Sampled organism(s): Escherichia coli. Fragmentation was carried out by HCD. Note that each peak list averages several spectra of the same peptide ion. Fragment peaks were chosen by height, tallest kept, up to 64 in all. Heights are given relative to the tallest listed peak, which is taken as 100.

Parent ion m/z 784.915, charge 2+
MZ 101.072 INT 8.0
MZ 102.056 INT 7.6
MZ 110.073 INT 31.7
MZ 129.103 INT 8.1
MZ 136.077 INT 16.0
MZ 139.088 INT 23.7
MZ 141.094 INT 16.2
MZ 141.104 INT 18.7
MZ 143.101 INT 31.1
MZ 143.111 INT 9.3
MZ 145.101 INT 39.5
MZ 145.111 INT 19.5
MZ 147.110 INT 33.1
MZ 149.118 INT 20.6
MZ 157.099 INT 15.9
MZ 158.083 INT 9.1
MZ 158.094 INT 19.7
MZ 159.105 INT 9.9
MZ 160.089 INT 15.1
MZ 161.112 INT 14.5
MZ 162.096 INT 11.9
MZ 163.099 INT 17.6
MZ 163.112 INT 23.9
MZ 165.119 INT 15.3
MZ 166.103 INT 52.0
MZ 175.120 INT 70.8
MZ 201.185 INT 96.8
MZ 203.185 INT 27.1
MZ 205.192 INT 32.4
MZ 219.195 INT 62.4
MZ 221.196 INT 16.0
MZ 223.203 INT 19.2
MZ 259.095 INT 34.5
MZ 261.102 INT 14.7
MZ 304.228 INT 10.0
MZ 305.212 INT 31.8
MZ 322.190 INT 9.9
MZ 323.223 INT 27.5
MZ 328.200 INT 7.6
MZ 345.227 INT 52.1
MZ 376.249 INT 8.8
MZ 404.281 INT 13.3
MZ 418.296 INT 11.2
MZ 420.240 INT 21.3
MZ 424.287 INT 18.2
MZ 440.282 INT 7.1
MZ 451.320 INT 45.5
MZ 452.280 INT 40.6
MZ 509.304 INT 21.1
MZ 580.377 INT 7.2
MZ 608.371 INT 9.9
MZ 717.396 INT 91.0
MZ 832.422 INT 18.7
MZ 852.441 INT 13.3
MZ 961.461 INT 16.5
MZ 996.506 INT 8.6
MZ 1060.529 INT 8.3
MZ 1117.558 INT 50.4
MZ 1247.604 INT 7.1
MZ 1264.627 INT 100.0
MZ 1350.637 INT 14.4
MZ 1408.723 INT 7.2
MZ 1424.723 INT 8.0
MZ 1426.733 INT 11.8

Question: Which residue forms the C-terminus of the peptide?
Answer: R = arginine.

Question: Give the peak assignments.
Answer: y1 +R (175.12), y3 +GL (345.23), y7 (717.40), y8 +D (832.42), y9 +E (961.46), y10 +V (1060.53), y11 +G (1117.56), b1 +(itraq8)-F (452.28), b2 +G (509.30), b3 +V (608.37), b5 +ED (852.44), b7 +GS (996.51), y1-NH3 (158.09), y3-NH3 (328.20), a1 (424.29), a3 (580.38), imm E (102.06), tag ion (305.21)

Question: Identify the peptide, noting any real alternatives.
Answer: (itraq8)-FGVEDGSVEGLR
Estimated probability: 0.99

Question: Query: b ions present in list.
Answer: b1, b2, b3, b5 and b7.

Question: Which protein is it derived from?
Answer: Trigger factor (tig, P0A850), residues 256 to 267.

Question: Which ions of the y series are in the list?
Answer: y1, y3, y7, y8, y9, y10 and y11.